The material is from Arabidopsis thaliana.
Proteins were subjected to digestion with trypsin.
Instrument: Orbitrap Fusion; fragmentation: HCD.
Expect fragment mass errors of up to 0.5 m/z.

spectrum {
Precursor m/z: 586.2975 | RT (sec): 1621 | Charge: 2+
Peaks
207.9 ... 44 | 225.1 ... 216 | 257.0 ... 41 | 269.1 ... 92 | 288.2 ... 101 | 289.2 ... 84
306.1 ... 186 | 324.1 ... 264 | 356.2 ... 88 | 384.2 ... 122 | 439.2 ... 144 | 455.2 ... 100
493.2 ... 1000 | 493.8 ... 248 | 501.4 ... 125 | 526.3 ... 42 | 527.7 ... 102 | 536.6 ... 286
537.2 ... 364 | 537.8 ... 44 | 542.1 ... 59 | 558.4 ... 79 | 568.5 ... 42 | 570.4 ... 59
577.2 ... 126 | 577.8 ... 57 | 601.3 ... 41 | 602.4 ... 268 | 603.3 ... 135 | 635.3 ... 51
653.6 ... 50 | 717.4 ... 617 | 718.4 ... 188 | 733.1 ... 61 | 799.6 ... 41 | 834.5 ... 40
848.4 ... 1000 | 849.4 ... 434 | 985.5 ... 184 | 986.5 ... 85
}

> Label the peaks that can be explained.
- y5, 501.4
- y6 +T, 602.4
- y7 +D, 717.4
- y8 +M, 848.4
- y9 +H, 985.5
- y9++, 493.2
- y10++ +S, 537.2
- b3 +VSH, 324.1
- b4 +M, 455.2
- b5 +D, 570.4
- y10-H2O++, 527.7
- b3-H2O, 306.1
- a5, 542.1
- prec-H2O++, 577.2
- y6 13C, 603.3
- y7 13C, 718.4
- y8 13C, 849.4
- y9 13C, 986.5

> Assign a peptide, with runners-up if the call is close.
- VSHMDTGAVVR - firm

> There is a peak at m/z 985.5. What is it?
The ion at m/z 985.5 is y9, corresponding to the last 9 residues (HMDTGAVVR), charge 1+.

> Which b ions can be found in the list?
b3, b4 and b5.

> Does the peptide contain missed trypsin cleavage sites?
Missed sites: 0.

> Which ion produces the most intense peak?
m/z 493.2 is identified as y9++, representing the last 9 residues (HMDTGAVVR), charge 2+.